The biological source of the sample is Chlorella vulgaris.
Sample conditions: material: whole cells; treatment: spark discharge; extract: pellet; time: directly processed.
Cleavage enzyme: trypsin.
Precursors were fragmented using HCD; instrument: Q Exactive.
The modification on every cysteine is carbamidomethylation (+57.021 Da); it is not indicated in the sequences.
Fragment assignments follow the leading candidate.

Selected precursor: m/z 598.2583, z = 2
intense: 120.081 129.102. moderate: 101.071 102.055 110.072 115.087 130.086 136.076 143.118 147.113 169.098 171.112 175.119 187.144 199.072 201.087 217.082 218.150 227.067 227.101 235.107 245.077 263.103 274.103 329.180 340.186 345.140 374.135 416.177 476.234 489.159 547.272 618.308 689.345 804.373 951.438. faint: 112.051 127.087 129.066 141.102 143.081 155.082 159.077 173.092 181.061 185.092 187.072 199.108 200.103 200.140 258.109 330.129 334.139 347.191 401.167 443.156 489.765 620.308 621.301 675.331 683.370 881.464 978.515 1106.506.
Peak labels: [(147.11, "y1"), (218.15, "y2"), (347.19, "y3"), (476.23, "y4"), (547.27, "y5"), (618.31, "y6"), (689.35, "y7"), (804.37, "y8"), (951.44, "y9"), (245.08, "b2"), (129.10, "y1-H2O"), (130.09, "y1-NH3"), (200.14, "y2-H2O"), (329.18, "y3-H2O"), (227.07, "b2-H2O"), (374.14, "b3-H2O"), (489.16, "b4-H2O"), (102.06, "a1"), (217.08, "a2"), (115.09, "internal AA-CO"), (143.08, "internal AA"), (159.08, "internal DA-CO"), (173.09, "internal AE-CO"), (187.07, "internal DA"), (201.09, "internal AE"), (235.11, "internal DF-CO"), (258.11, "internal DAA"), (263.10, "internal DF"), (330.13, "internal AEE"), (334.14, "internal FDA"), (401.17, "internal AAEE"), (120.08, "immonium F")]
Call: EDFDAAAEEAK
ID confidence: 0.99
Modified residues: none; Elemental formula: C50H74N12O22; Error: -1.7 ppm; Matched intensity: 64%; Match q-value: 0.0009; Source protein: ACB domain-containing protein (D9Q98_006846, A0A9D4YU83); Measured neutral mass: 1194.502 Da; Residues the ladder does not order: E1-D2